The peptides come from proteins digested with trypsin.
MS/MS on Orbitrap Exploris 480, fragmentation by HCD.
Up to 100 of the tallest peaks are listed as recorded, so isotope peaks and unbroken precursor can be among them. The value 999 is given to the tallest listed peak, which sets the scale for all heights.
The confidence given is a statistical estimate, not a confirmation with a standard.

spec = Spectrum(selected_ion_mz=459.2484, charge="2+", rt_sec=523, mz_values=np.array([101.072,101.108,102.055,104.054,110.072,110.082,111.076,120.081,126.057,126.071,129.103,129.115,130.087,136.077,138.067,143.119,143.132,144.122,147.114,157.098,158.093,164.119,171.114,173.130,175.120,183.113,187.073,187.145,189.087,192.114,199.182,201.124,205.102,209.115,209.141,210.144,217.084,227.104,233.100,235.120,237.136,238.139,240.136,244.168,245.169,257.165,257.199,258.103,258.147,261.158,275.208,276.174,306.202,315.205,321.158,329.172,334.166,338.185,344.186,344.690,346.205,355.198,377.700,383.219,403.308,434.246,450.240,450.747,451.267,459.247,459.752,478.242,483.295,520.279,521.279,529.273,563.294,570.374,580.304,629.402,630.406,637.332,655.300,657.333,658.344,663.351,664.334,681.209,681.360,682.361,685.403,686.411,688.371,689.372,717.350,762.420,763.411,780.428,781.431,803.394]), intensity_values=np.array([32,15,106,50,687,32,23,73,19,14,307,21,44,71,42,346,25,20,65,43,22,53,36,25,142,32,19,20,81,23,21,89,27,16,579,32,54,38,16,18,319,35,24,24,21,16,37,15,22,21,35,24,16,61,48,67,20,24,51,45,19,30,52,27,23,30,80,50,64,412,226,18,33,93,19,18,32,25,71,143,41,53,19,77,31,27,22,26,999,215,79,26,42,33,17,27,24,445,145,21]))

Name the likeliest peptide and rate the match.
HVTELYR - secure, 99%

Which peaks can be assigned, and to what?
immonium E (102.06) | immonium H (110.07) | immonium H isotope (111.08) | immonium R (129.12) | immonium Y (136.08) | y(1)-NH3 (158.09) | VT-CO internal (173.13) | y(1) (175.12) | VT-H2O internal (183.11) | VT internal (201.12) | a(2) (209.14) | a(2) isotope (210.14) | b(2) (237.14) | b(2) isotope (238.14) | y(2)-NH3 (321.16) | b(3) (338.19) | y(3)-NH3 (434.25) | precursor-H2O++ (450.24) | y(3) (451.27) | precursor++ (459.25) | precursor++ isotope (459.75) | b(5) (580.30) | y(5)-H2O (663.35) | y(5)-NH3 (664.33) | y(5) (681.36) | y(5) isotope (682.36) | y(6)-H2O (762.42) | y(6) (780.43) | y(6) isotope (781.43)

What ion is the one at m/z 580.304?
m/z 580.304 = b(5); the first 5 residues (HVTEL), charge 1+.

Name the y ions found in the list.
y1, y3, y5 and y6.

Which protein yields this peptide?
Arginine utilization regulatory protein RocR (DEACI_1137, A0A8S0WMF0), residues 146 to 152.